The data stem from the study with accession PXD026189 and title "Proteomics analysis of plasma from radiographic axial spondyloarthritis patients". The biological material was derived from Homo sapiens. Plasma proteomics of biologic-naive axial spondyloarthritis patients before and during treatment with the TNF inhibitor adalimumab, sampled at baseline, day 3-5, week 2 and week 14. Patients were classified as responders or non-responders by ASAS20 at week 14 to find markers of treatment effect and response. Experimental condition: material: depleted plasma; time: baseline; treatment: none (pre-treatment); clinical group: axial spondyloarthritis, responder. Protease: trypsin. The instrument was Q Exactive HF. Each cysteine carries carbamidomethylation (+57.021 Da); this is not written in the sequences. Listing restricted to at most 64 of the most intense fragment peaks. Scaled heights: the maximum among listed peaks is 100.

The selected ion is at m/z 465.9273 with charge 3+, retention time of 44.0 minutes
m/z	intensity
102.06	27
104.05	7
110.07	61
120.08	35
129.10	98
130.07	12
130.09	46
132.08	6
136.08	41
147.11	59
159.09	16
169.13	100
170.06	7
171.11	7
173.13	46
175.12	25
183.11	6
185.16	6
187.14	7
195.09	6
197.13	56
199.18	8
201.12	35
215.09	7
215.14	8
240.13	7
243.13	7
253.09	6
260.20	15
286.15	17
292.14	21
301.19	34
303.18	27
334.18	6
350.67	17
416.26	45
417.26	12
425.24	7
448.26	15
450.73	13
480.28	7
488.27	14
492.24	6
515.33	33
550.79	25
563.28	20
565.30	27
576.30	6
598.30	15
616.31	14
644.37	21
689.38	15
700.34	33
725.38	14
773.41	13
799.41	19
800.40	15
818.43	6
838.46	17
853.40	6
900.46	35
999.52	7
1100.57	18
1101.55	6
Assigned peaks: 110.07 immonium H | 120.08 immonium F | 129.10 y1-H2O | 130.09 y1-NH3 | 147.11 y1 | 169.13 a2 | 173.13 VT-CO internal | 183.11 VT-H2O internal | 197.13 b2 | 201.12 VT internal | 253.09 HD internal | 301.19 y3 | 350.67 y6++ | 448.26 y4 | 450.73 y8++ | 550.79 y10++ | 563.28 y5 | 700.34 y6 | 799.41 y7 | 900.46 y8 | 999.52 y9 | 1100.57 y10
Candidate sequences:
#1 VPVTVTVHDFPGK: very high
Modifications: none
Chemical formula: C65H102N16O18
Monoisotopic mass: 1394.7558 Da
Matched intensity: 57%
Observed mass: 1394.760 Da
Cleavage: one end was not made by the enzyme
Order not shown by the fragments: V1-P2, P11-G12